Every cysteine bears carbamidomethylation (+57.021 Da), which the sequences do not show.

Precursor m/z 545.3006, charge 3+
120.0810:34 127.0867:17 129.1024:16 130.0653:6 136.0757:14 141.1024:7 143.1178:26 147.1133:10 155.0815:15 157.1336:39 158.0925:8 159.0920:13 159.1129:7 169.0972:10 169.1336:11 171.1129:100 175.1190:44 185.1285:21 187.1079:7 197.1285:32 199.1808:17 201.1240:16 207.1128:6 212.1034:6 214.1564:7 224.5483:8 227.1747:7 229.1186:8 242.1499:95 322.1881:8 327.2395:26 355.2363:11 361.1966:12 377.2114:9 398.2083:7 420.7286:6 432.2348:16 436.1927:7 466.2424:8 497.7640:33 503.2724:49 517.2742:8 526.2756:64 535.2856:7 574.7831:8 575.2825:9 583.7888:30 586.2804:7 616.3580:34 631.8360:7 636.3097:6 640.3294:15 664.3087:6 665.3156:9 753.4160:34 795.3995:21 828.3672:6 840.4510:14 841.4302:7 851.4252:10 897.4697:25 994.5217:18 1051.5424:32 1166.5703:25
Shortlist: {"LGAIIDGPGSHIAAWR": "99%"}
Molecular formula: C74H116N22O20
Calculated monoisotopic mass: 1632.8736 Da
Precursor error: +3.9 ppm
Share of listed intensity explained: 77%
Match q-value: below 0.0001
Observed mass: 1632.880 Da
Identified fragments:
120.0810 34 ?
127.0867 17 internal-GP-28
129.1024 16 ?
130.0653 6 ?
136.0757 14 ?
141.1024 7 ?
143.1178 26 a2
147.1133 10 ?
155.0815 15 internal-GP
157.1336 39 internal-AI-28
158.0925 8 y1-17
159.0920 13 imm W
159.1129 7 ?
169.0972 10 ?
169.1336 11 ?
171.1129 100 b2
175.1190 44 y1
185.1285 21 internal-AI
187.1079 7 ?
197.1285 32 ?
199.1808 17 internal-II-28
201.1240 16 internal-ID-28
207.1128 6 ?
212.1034 6 internal-GPG
214.1564 7 a3
224.5483 8 ?
227.1747 7 internal-II
229.1186 8 internal-ID
242.1499 95 b3
322.1881 8 internal-HIA
327.2395 26 a4
355.2363 11 b4
361.1966 12 y2
377.2114 9 y6^2+
398.2083 7 ?
420.7286 6 y7^2+
432.2348 16 y3
436.1927 7 ?
466.2424 8 ?
497.7640 33 y9^2+
503.2724 49 y4
517.2742 8 y10-18^2+
526.2756 64 y10^2+
535.2856 7 ?
574.7831 8 y11-18^2+
575.2825 9 y11-18^2+ 13C
583.7888 30 y11^2+
586.2804 7 ?
616.3580 34 y5
631.8360 7 ?
636.3097 6 ?
640.3294 15 y12^2+
664.3087 6 ?
665.3156 9 ?
753.4160 34 y6
795.3995 21 ?
828.3672 6 ?
840.4510 14 y7
841.4302 7 ?
851.4252 10 ?
897.4697 25 y8
994.5217 18 y9
1051.5424 32 y10
1166.5703 25 y11

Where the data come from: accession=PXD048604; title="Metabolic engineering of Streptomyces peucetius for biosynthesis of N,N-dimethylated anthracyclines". The sample under study is from Streptomyces peucetius subsp. caesius. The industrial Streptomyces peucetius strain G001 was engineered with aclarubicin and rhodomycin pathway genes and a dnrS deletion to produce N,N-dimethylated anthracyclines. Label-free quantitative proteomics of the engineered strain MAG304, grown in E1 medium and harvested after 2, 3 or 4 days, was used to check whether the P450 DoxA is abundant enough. Digestion protease: trypsin. Instrument = Q Exactive HF; fragmentation = HCD.